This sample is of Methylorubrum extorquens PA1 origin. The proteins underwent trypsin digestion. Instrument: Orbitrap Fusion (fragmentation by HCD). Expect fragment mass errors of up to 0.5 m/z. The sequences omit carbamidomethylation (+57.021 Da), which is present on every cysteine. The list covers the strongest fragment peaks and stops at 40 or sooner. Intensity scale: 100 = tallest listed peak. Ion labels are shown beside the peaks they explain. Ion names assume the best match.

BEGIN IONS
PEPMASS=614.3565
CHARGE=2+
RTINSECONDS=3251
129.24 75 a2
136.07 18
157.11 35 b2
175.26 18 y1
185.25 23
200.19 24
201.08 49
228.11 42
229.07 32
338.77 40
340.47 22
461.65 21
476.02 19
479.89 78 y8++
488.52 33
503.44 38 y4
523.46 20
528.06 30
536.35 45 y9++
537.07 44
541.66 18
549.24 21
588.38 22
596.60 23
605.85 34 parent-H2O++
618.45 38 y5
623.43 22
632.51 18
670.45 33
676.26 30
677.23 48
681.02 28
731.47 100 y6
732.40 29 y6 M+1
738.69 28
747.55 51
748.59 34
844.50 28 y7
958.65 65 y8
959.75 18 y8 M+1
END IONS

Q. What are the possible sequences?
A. GVLNILDEAKR (confidence 99%)